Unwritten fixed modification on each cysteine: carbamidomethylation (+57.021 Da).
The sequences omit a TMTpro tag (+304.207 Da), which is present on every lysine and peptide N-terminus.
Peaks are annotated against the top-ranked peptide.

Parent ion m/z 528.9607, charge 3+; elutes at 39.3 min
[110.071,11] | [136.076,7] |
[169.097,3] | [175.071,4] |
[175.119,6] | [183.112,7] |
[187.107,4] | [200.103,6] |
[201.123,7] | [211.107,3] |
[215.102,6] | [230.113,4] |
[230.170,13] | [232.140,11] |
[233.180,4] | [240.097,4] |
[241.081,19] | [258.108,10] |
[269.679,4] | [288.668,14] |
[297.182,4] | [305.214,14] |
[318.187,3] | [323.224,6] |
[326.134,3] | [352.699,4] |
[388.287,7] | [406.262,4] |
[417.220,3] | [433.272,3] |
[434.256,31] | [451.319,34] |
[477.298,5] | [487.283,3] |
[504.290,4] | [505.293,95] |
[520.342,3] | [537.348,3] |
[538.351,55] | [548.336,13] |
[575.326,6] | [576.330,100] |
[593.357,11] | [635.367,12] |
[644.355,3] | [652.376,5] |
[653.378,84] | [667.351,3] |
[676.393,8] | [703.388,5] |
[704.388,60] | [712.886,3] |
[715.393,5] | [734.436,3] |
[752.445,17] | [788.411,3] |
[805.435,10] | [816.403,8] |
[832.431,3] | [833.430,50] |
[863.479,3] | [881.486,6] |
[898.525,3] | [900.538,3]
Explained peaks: 451.319 [y1], 538.351 [y2], 269.679 [y2^2], 653.378 [y3], 752.445 [y4], 881.486 [y5], 434.256 [b1], 505.293 [b2], 576.330 [b3], 704.388 [b4], 833.430 [b5], 520.342 [y2-H2O], 635.367 [y3-H2O], 318.187 [y3-H2O^2], 734.436 [y4-H2O], 863.479 [y5-H2O], 487.283 [b2-H2O], 816.403 [b5-NH3], 406.262 [a1], 477.298 [a2], 548.336 [a3], 676.393 [a4], 805.435 [a5], 187.107 [VD-CO internal], 200.103 [AQ internal], 215.102 [VD internal], 230.113 [QE-CO internal], 240.097 [QE-H2O internal], 258.108 [QE internal], 305.214 [whole tag]
Call: EAAQEVDSK
P(correct): 0.99
Mods: only the fixed ones | Matched intensity: 77% | Bond coverage: 8 of 8 | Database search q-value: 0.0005 | From protein: Extracellular sulfatase Sulf-1 (SULF1, Q8IWU6) | Position in protein: 704-712 | Precursor neutral mass: 1583.860 Da | Order taken from the database: none

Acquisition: Sample origin: Homo sapiens. For digestion, trypsin was used. Mass spectrometer: Orbitrap Exploris 480. Fragmentation method: HCD.